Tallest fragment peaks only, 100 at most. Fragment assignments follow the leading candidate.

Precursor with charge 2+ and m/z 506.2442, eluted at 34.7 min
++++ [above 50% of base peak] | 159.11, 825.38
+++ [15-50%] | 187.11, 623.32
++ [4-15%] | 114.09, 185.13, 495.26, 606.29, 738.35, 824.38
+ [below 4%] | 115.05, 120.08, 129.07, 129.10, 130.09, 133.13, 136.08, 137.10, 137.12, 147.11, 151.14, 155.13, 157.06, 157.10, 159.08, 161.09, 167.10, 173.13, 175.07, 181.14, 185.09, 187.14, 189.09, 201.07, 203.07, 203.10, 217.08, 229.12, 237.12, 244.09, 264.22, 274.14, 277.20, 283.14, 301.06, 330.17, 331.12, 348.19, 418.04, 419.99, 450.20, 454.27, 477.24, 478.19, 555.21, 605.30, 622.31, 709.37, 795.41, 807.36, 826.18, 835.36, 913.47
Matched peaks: 185.13 -> y1 +R(+10.01), 348.19 -> y2 +Y, 495.26 -> y3 +F, 623.32 -> y4 +Q, 738.35 -> y5 +D, 825.38 -> y6 +S, 187.11 -> b2 +SV, 274.14 -> b3 +S, 606.29 -> y4-NH3, 807.36 -> y6-H2O, 159.11 -> a2, 175.07 -> internal-SD-CO, 203.07 -> internal-SD, 244.09 -> internal-DQ, 331.12 -> internal-SDQ, 478.19 -> internal-SDQF, 120.08 -> immonium F, 136.08 -> immonium Y
Ranked matches:
1) SVSDQFYR(+10.01) 99%
Modifications: a heavy SILAC label on R8
Formula: C38[13C]6H64N8[15N]4O15
Monoisotopic mass: 1010.4697 Da
Intensity explained: 76%
Bonds covered: 6 of 7
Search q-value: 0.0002
Observed mass: 1010.474 Da
Order taken from the database: S1-V2

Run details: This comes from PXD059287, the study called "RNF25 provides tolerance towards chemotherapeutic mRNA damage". The sample is from Homo sapiens. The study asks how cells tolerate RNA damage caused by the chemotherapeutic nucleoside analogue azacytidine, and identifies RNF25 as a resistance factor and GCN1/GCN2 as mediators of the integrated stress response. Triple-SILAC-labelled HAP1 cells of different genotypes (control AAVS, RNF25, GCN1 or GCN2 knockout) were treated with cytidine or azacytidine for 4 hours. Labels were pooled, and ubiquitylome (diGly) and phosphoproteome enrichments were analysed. Conditions of this sample: strain: HAP1; material: cells; dose: 5 µM; time: 4 hours; extract: diGly (ubiquitin remnant) peptide enrichment. The digestion used trypsin. The fragmentation method was HCD, and the measurements were made on Q Exactive Plus.